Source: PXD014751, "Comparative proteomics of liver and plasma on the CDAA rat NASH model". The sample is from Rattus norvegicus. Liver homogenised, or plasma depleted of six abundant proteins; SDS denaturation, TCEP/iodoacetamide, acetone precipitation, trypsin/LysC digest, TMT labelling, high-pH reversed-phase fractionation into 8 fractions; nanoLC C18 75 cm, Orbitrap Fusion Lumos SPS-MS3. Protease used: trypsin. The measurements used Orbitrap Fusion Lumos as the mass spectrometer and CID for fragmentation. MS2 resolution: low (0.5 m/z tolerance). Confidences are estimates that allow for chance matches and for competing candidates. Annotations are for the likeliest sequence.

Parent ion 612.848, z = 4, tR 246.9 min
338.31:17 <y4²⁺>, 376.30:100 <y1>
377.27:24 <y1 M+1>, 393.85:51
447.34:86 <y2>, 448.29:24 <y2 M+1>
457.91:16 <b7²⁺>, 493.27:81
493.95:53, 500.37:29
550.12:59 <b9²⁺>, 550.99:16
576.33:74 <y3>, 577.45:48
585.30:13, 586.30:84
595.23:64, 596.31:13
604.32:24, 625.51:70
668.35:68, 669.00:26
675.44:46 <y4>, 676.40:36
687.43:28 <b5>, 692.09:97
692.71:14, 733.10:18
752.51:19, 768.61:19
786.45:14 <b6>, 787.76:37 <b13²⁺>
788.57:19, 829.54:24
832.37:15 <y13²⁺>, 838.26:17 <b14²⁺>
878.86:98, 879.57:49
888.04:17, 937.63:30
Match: (tmt)-SGELAVQALEQFATVVEAK(tmt) - 0.90
Calculated monoisotopic mass: 2447.3677 Da
Explained intensity: 34%
Backbone bonds with an ion: 10 of 18
Protein match: Very long-chain specific acyl-CoA dehydrogenase, mitochondrial (Acadvl, P45953)
Order taken from the database: S1-A5, A8-L9, E10-A13